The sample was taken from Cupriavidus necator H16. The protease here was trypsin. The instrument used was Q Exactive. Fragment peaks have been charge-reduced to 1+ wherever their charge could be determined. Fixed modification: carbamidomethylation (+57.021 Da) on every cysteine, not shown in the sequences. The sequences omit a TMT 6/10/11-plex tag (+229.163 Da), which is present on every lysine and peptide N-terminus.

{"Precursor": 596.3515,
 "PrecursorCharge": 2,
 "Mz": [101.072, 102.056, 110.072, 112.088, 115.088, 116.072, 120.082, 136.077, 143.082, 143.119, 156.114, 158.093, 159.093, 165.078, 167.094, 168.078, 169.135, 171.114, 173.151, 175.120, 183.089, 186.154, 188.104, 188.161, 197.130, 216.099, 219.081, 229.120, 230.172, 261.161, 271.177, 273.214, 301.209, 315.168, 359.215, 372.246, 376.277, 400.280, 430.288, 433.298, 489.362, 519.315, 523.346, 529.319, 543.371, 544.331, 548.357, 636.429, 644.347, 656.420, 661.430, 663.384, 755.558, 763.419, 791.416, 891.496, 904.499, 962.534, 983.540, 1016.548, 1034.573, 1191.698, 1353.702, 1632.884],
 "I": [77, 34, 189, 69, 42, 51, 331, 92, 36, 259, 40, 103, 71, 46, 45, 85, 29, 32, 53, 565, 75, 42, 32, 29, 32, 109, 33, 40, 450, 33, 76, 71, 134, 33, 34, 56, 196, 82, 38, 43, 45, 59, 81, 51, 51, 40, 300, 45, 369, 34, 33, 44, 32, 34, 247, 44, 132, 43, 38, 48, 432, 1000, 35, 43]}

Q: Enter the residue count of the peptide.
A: Residues: 8.

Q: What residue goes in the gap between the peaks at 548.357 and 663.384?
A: With a residue mass of 115.027, aspartate (D) matches the gap of 115.027.

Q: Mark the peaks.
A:
175.120	y1 +R
548.357	y4 +FLI
663.384	y5 +D
891.496	y7 +VE
301.209	b1 +A
400.280	b2 +V
529.319	b3 +E
644.347	b4 +D
791.416	b5 +F
904.499	b6 +L
158.093	y1-NH3
271.177	y2-NH3
273.214	a1
763.419	a5
1191.698	precursor
102.056	imm(E)
112.088	imm(R-NH3)
120.082	imm(F)
230.172	whole tag

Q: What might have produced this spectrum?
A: AVEDFLIR
Probability correct: 0.99

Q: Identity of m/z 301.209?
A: m/z: 301.209 | Ion: b1 | Description: the first residue (A), charge 1+

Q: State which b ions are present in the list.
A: b1, b2, b3, b4, b5 and b6.